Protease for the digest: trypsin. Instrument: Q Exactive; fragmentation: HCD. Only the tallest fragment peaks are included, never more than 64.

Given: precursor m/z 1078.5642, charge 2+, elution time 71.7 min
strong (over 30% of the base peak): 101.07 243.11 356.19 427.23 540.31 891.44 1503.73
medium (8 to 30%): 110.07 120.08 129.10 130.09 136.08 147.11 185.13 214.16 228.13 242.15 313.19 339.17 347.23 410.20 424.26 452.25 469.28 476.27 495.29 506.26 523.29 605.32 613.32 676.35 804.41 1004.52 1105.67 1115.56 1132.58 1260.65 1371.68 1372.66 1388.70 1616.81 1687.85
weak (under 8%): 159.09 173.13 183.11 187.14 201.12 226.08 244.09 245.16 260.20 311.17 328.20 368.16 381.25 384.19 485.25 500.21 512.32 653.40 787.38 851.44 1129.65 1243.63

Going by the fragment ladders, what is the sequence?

The precursor, m/z 1078.5642 with charge state 2+, has neutral mass 2155.114 Da.

We read the y series from the C-terminus, starting from water plus a proton (19.018):
y1 147.11: +128.09 = K
y2 260.20: +113.09 = L/I
y3 347.23: +87.03 = S
y4 476.27: +129.04 = E
y5 605.32: +129.05 = E
y6 676.35: +71.03 = A
y7 804.41: +128.06 = Q
y8 891.44: +87.03 = S
y9 1004.52: +113.08 = L/I
y10 1132.58: +128.06 = Q
y11 1260.65: +128.07 = Q
y12 1388.70: +128.05 = Q
y13 1503.73: +115.03 = D
y14 1616.81: +113.08 = L/I
y15 1687.85: +71.04 = A
MH+ - last y ion: 468.27 = an open gap

b ladder from the N-terminus, baseline proton = 1.007:
b2 228.13: +227.12 = perhaps A + R, or L/I + N, or Q + V (order unknown)
b3 356.19: +128.06 = Q
b4 469.28: +113.09 = L/I
b5 540.31: +71.03 = A
b6 653.40: +113.09 = L/I

What the steps support is [gap 227.12]QLALDQQQLSQAEESLK; they leave the rest open. Leu and Ile weigh the same, so both are written L.

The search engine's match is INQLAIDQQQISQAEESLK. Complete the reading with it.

The gap of 227.12 is IN, calculated 227.127.
Peptide mass: 2155.112 Da (calculated).

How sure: 99%
Peak labels:
- 101.07: immonium Q
- 129.10: y1-H2O
- 130.09: y1-NH3
- 147.11: y1
- 173.13: internal-IS-CO
- 183.11: internal-IS-H2O
- 185.13: internal-LA
- 201.12: internal-IS
- 214.16: internal-QL-CO
- 228.13: b2
- 242.15: internal-QL
- 243.11: internal-NQ
- 244.09: internal-DQ
- 260.20: y2
- 313.19: internal-QLA
- 328.20: a3
- 339.17: b3-NH3
- 347.23: y3
- 356.19: b3
- 427.23: internal-NQLA
- 452.25: b4-NH3
- 469.28: b4
- 476.27: y4
- 500.21: internal-DQQQ
- 512.32: a5
- 523.29: b5-NH3
- 540.31: b5
- 605.32: y5
- 653.40: b6
- 676.35: y6
- 787.38: y7-NH3
- 804.41: y7
- 891.44: y8
- 1004.52: y9
- 1115.56: y10-NH3
- 1132.58: y10
- 1243.63: y11-NH3
- 1260.65: y11
- 1371.68: y12-NH3
- 1388.70: y12
- 1503.73: y13
- 1616.81: y14
- 1687.85: y15